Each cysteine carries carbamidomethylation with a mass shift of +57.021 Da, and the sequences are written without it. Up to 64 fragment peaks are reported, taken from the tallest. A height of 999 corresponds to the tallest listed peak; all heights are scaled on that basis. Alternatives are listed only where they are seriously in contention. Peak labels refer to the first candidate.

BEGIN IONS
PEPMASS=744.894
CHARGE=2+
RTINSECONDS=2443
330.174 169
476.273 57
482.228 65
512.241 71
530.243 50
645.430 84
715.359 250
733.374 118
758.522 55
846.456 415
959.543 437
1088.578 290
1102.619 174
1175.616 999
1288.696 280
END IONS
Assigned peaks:
ion	m/z
y4	476.273
y6 +T[Formyl]Q	733.374
y7 +I	846.456
y8 +L	959.543
y9 +E	1088.578
y10 +S	1175.616
y11 +I	1288.696
b5	530.243
y6-H2O	715.359
b5-H2O	512.241
ID: AEISELIT[Formyl]QLESK - 70%; else AEISELITQLES[Formyl]K - 15%

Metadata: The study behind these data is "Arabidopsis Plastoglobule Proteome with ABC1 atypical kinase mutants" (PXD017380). Origin (species): Arabidopsis thaliana. Sample conditions: strain: Col-0; time: 2.5 weeks growth; medium: soil, 16 hour photoperiod. Protein cleavage by trypsin. Measured on Q Exactive.